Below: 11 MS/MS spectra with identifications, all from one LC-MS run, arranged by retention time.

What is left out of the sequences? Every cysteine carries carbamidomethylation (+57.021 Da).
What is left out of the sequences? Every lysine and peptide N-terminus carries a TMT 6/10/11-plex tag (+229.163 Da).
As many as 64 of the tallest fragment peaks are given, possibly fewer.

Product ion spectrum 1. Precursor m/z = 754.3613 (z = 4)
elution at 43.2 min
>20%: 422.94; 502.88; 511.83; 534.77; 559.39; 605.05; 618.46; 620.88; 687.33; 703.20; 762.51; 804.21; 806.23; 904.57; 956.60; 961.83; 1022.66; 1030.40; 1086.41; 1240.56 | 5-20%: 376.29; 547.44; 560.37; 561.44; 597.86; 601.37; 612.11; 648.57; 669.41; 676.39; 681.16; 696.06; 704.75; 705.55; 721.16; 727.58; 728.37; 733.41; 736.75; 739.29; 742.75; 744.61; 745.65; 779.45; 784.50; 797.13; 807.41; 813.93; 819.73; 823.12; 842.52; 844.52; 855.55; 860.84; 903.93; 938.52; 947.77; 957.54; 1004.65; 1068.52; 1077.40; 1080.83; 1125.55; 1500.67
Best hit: GNASPGAATHDSLSDYGPQDSRPTPMR
Estimated confidence: 99%
Other contenders: none
Monoisotopic mass: 3013.4151 Da | Mass error: +0.3 ppm | Share of listed intensity explained: 51% | Protein's organism: Homo sapiens
Annotated peaks:
y5: 601.37
y7: 844.52
y7++: 422.94
y12++: 703.20
y14++: 804.21
y15++: 860.84
y17++: 961.83
y18++: 1030.40
y18+++: 687.33
y19++: 1080.83
y20+++: 744.61
y23+++: 819.73
b4: 559.39
b7: 784.50
b8: 855.55
b9: 956.60
b10++: 547.44
b11++: 605.05
b12++: 648.57
b13++: 704.75
b15++: 806.23
b20++: 1086.41
b26+++: 947.77
y24-H2O+++: 842.52
b9-H2O: 938.52
b13-H2O++: 696.06
b15-H2O++: 797.13
y16++ or b25+++: 903.93
b4 isotope: 560.37
b9 isotope: 957.54

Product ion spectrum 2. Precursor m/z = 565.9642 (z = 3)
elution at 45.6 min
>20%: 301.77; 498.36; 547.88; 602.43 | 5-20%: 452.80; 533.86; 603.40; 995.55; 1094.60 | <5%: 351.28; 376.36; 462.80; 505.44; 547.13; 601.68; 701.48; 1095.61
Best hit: DYQQCAVPEK
Estimated confidence: 90%
Other contenders: none
Monoisotopic mass: 1694.8704 Da | Mass error: +0.2 ppm | Share of listed intensity explained: 93% | Protein's organism: Homo sapiens
Annotated peaks:
y1: 376.36
y2: 505.44
y3: 602.43
y3++: 301.77
y4: 701.48
y4++: 351.28
b5++: 462.80
b6: 995.55
b6++: 498.36
b7: 1094.60
b7++: 547.88
y3 isotope: 603.40
b7 isotope: 1095.61

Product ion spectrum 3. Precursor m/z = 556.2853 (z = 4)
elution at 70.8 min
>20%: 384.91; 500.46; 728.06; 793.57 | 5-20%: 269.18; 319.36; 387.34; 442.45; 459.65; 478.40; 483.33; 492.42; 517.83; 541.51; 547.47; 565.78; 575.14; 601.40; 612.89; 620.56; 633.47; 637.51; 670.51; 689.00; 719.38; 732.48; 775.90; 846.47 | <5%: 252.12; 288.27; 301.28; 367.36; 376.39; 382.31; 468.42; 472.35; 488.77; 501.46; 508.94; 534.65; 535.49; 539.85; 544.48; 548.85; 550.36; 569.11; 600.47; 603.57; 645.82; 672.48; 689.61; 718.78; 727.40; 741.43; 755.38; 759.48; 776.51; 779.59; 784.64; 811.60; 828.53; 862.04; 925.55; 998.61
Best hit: QNEASSHIQDDMHLVIR
Estimated confidence: 99%
Other contenders: none
Monoisotopic mass: 2221.1113 Da | Mass error: +0.4 ppm | Share of listed intensity explained: 76% | Protein's organism: Homo sapiens
Annotated peaks:
y2: 288.27
y3: 387.34
y4: 500.46
y5: 637.51
y5++: 319.36
y6++: 384.91
y7++: 442.45
y8: 998.61
y10++: 620.56
y11++: 689.00
y11+++: 459.65
y12++: 732.48
y14++: 811.60
y14+++: 541.51
b2: 472.35
b3: 601.40
b4: 672.48
b5: 759.48
b6: 846.47
b7++: 492.42
b8++: 548.85
b9++: 612.89
b10++: 670.51
b11++: 728.06
b12++: 793.57
b13++: 862.04
b13+++: 575.14
b5-H2O: 741.43
b6-H2O: 828.53
y4 isotope: 501.46

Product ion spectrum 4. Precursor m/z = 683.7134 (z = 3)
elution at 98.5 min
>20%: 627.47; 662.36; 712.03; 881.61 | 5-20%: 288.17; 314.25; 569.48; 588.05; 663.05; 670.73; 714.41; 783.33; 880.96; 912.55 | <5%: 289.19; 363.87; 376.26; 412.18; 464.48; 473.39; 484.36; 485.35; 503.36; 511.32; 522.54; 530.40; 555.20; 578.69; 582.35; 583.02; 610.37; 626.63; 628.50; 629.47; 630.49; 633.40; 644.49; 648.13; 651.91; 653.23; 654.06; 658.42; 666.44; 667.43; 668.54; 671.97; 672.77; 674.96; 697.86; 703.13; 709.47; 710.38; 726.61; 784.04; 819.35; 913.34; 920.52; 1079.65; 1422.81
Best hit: CLPNPTPEGGAVPGPK
Estimated confidence: 99%
Other contenders: none
Monoisotopic mass: 2048.1130 Da | Mass error: +2.6 ppm | Share of listed intensity explained: 47% | Protein's organism: Homo sapiens
Annotated peaks:
y2: 473.39
y4: 627.47
y4++: 314.25
y5: 726.61
y10++: 569.48
b4: 714.41
b6: 912.55
b11++: 662.36
b12: 1422.81
b12++: 712.03
y5-NH3: 709.47
b12-H2O++: 703.13
a5: 783.33
y4 isotope: 628.50
y5-NH3 isotope: 710.38

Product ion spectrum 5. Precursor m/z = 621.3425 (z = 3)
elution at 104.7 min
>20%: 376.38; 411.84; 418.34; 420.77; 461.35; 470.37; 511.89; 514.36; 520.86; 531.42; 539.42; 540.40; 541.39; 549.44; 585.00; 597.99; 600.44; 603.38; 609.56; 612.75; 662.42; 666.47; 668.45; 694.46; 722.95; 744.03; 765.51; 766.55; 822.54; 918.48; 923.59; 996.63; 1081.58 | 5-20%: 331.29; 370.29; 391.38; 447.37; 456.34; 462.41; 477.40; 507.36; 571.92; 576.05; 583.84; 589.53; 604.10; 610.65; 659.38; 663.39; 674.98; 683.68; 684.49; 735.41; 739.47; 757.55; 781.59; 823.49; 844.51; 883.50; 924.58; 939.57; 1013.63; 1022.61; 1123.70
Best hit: HFPQTVTGAYLSGVR
Estimated confidence: 99%
Other contenders: none
Monoisotopic mass: 1861.0049 Da | Mass error: +0.4 ppm | Share of listed intensity explained: 45% | Protein's organism: Homo sapiens
Annotated peaks:
y3: 331.29
y4: 418.34
y5: 531.42
y6: 694.46
y7: 765.51
y8: 822.54
y8++: 411.84
y9: 923.59
y10: 1022.61
y10++: 511.89
y11: 1123.70
y13++: 674.98
b2: 514.36
b4: 739.47
b4++: 370.29
b5++: 420.77
b6: 939.57
b6++: 470.37
b7++: 520.86
b8++: 549.44
b9++: 585.00
b10++: 666.47
b11++: 722.95
b12++: 766.55
b14++: 844.51
b9-H2O++: 576.05
b12-H2O++: 757.55
y9 isotope: 924.58

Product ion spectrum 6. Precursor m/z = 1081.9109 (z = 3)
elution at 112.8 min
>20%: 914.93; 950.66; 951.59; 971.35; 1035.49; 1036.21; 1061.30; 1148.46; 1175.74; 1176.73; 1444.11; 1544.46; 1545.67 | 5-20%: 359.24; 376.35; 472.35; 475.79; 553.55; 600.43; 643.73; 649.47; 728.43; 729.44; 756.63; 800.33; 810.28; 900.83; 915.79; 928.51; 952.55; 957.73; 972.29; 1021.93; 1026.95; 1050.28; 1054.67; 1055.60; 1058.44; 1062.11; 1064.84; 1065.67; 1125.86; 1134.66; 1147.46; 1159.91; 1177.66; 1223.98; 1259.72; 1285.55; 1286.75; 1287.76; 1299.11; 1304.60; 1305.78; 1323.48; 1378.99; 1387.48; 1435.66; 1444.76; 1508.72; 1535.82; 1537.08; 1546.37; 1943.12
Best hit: ELQQAQTTRPESTQIQPQPGFCIK
Estimated confidence: 99%
Other contenders: none
Monoisotopic mass: 3242.7123 Da | Mass error: -0.5 ppm | Share of listed intensity explained: 39% | Protein's organism: Homo sapiens
Annotated peaks:
y1: 376.35
y3: 649.47
y6: 950.66
y6++: 475.79
y8: 1175.74
y16++: 1058.44
b1: 359.24
b2: 472.35
b3: 600.43
b4: 728.43
b9++: 643.73
b11++: 756.63
b12++: 800.33
b14++: 914.93
b16++: 1035.49
b18++: 1147.46
y9-NH3: 1286.75
b15++ or y15-H2O++: 971.35
y6 isotope: 951.59
y9-NH3 isotope: 1287.76

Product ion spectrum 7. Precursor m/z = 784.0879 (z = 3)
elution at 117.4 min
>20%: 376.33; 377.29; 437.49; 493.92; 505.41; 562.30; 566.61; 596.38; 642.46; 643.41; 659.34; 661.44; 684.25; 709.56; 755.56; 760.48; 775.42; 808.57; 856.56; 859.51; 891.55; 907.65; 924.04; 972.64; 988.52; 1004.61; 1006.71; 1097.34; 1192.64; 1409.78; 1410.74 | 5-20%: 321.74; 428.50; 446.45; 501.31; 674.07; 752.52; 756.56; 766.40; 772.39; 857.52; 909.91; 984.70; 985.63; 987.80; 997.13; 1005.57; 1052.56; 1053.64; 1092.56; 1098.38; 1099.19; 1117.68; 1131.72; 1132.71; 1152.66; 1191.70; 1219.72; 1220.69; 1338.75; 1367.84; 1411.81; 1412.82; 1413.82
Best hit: EAAGTMTLSQFQTLHEK
Estimated confidence: 99%
Other contenders: none
Monoisotopic mass: 2349.2404 Da | Mass error: +0.6 ppm | Share of listed intensity explained: 34% | Protein's organism: Homo sapiens
Annotated peaks:
y1: 376.33
y2: 505.41
y3: 642.46
y3++: 321.74
y4: 755.56
y5: 856.56
y6: 984.70
y7: 1131.72
y7++: 566.61
y9++: 674.07
b3: 501.31
b5: 659.34
b7: 891.55
b7++: 446.45
b8: 1004.61
b10: 1219.72
b11++: 684.25
b8-H2O++: 493.92
y3 isotope: 643.41
y5 isotope: 857.52
b8 isotope: 1005.57
b10 isotope: 1220.69

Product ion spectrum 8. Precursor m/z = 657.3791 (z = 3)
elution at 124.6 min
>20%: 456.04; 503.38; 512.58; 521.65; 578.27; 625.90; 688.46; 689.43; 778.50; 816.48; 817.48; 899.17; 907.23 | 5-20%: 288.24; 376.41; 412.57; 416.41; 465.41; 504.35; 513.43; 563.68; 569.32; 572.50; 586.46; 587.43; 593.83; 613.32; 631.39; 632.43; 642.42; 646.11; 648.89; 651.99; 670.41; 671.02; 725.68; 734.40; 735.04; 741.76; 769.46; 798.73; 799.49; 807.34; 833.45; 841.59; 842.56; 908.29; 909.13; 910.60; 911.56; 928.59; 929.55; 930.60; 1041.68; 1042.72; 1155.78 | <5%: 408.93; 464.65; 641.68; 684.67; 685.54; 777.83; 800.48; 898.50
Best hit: LTAAPSASLLQGQSQIR
Estimated confidence: 99%
Other contenders: none
Monoisotopic mass: 1969.1159 Da | Mass error: -0.2 ppm | Share of listed intensity explained: 55% | Protein's organism: Homo sapiens
Annotated peaks:
y2: 288.24
y3: 416.41
y4: 503.38
y5: 631.39
y6: 688.46
y7: 816.48
y7++: 408.93
y8: 929.55
y9: 1042.72
b4: 586.46
b7: 841.59
b8: 928.59
b9: 1041.68
b10++: 578.27
b13++: 734.40
b16++: 898.50
y5-H2O: 613.32
y8-H2O: 911.56
b8-H2O: 910.60
b8-H2O++: 456.04
b9-H2O++: 512.58
b13-H2O++: 725.68
b9++ or y9++: 521.65
b12++ or y6-H2O: 670.41
y4 isotope: 504.35
y6 isotope: 689.43
y8 isotope: 930.60

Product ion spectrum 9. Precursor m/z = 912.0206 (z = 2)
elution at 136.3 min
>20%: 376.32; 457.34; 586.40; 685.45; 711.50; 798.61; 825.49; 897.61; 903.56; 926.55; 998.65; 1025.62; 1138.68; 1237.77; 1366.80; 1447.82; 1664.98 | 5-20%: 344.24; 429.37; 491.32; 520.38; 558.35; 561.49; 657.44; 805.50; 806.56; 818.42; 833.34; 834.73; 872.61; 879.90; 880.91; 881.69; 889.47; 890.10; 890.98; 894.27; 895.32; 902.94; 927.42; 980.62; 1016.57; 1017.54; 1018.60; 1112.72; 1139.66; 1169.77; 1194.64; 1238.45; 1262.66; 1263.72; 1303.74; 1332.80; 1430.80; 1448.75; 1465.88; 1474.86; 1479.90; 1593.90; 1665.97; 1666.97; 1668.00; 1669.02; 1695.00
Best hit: NLEVIVTNGYDK
Estimated confidence: 99%
Other contenders: none
Monoisotopic mass: 1822.0242 Da | Mass error: +1.3 ppm | Share of listed intensity explained: 74% | Protein's organism: Homo sapiens
Annotated peaks:
y1: 376.32
y2: 491.32
y4: 711.50
y5: 825.49
y6: 926.55
y7: 1025.62
y8: 1138.68
y9: 1237.77
y10: 1366.80
y11: 1479.90
b1: 344.24
b2: 457.34
b3: 586.40
b4: 685.45
b5: 798.61
b6: 897.61
b7: 998.65
b8: 1112.72
b9: 1169.77
b10: 1332.80
b11: 1447.82
b7-H2O: 980.62
b11-NH3: 1430.80
a2: 429.37
a3: 558.35
a4: 657.44
prec-H2O++: 902.94
y6 isotope: 927.42
y8 isotope: 1139.66
b11 isotope: 1448.75

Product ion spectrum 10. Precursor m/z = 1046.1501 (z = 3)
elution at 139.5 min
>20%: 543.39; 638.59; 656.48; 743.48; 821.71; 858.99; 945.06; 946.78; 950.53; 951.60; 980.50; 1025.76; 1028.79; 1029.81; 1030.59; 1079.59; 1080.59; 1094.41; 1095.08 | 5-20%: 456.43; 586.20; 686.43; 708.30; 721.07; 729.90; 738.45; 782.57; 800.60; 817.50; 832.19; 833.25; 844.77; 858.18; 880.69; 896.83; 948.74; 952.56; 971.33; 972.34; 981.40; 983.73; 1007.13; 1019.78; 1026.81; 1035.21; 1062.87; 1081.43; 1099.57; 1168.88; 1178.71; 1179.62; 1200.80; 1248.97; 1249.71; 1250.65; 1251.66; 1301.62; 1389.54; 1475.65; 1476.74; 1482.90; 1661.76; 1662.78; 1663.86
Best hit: EHNSM[Oxidation]WASLSSPDAEAVEPDFSSIER
Estimated confidence: 90%
Other contenders: none
Monoisotopic mass: 3135.4294 Da | Mass error: -0.3 ppm | Share of listed intensity explained: 19% | Protein's organism: Homo sapiens
Annotated peaks:
y6: 738.45
y8: 950.53
y9: 1079.59
y10: 1178.71
y11: 1249.71
y15: 1661.76
y25++: 1389.54
b9: 1301.62
b11: 1475.65
b13++: 844.77
b17++: 1029.81
b18++: 1094.41
y15 isotope: 1662.78

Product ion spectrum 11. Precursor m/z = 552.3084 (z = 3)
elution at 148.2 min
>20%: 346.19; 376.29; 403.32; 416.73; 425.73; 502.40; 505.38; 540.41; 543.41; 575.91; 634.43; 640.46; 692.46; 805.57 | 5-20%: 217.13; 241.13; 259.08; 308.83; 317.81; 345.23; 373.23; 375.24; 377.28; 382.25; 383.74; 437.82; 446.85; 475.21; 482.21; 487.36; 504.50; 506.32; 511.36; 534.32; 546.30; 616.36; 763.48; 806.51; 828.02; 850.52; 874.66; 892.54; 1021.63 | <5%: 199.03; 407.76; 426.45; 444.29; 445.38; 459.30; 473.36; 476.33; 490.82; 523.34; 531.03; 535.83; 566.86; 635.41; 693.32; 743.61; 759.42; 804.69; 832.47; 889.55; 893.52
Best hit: YWLISEEEK
Estimated confidence: 99%
Other contenders: none
Monoisotopic mass: 1653.9020 Da | Mass error: +0.8 ppm | Share of listed intensity explained: 76% | Protein's organism: Homo sapiens
Annotated peaks:
y1: 376.29
y2: 505.38
y3: 634.43
y3++: 317.81
y4: 763.48
y4++: 382.25
y5: 850.52
y5++: 425.73
b3: 692.46
b4: 805.57
b4++: 403.32
b5: 892.54
b5++: 446.85
b6: 1021.63
b6++: 511.36
b7++: 575.91
b8++: 640.46
y2-H2O: 487.36
y3-H2O: 616.36
y4-H2O++: 373.23
y5-H2O: 832.47
y5-H2O++: 416.73
y6-H2O++: 473.36
b5-H2O++: 437.82
b6-H2O++: 502.40
b7-H2O++: 566.86
y1 isotope: 377.28
y2 isotope: 506.32
y3 isotope: 635.41
b3 isotope: 693.32
b4 isotope: 806.51
b5 isotope: 893.52

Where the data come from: The analysed material came from Homo sapiens. The sample: run type: fraction series; strain: Jurkat; material: cells; health: T-cell acute lymphoblastic leukemia cell line; time: 4 hours; tmt channels: vehicle (DMSO) x3, ALV1 1 µM, ALV2 1 µM; fraction: 13. Cleavage enzyme: trypsin. The instrument was Orbitrap Fusion Lumos, and the fragmentation method was CID. MS2 resolution: low (0.5 m/z tolerance).